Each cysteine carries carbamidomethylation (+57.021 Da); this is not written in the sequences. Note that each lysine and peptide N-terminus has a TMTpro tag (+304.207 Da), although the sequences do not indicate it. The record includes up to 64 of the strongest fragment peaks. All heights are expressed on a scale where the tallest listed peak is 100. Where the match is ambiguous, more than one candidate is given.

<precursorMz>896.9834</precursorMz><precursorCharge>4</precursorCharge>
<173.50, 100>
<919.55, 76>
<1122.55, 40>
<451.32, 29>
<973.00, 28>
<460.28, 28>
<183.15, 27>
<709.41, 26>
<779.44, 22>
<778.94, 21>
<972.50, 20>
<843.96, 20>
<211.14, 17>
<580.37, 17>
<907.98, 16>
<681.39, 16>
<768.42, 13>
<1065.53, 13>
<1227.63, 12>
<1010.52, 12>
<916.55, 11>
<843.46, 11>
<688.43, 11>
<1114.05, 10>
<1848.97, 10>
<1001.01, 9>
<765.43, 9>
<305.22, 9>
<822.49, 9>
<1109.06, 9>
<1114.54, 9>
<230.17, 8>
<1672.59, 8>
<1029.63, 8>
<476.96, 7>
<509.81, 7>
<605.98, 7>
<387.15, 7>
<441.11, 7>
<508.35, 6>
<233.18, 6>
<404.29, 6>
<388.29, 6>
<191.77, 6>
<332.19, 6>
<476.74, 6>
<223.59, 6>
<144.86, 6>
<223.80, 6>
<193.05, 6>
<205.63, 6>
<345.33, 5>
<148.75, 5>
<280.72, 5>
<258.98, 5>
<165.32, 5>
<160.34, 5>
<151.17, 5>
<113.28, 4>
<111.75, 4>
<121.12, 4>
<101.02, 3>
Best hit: FTQVDDNKEEEGENPLLVPLEEK
Probability: 99%
Modified residues: only the fixed ones
Molecular formula: C140[13C]21H257N31[15N]6O53
Theoretical neutral mass: 3583.9079 Da
Precursor error: -1.0 ppm
Matched intensity: 59%
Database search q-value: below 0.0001
Protein: pre-rRNA 2'-O-ribose RNA methyltransferase FTSJ3 (Ftsj3, Q9DBE9)
Position in protein: 492-514
Organism: Mus musculus
Order not shown by the fragments: F1-Q3, V4-D6, N7-K8, P15-L16
Assigned peaks:
451.32: y1
580.37: y2
709.41: y3
822.49: y4
919.55: y5
460.28: y5²⁺
509.81: y6²⁺
681.39: b3
1010.52: b6
778.94: b8²⁺
843.46: b9²⁺
907.98: b10²⁺
972.50: b11²⁺
1001.01: b12²⁺
1065.53: b13²⁺
1122.55: b14²⁺
1227.63: b16²⁺
1114.05: b14-NH3²⁺
183.15: internal PL-CO
211.14: internal PL
305.22: cleaved tag
779.44: b8²⁺ M+1
843.96: b9²⁺ M+1
973.00: b11²⁺ M+1

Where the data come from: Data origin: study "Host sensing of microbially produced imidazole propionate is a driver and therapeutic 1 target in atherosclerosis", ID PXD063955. Organism: Mus musculus. Digestion: trypsin. Which instrument and fragmentation? Orbitrap Fusion and HCD.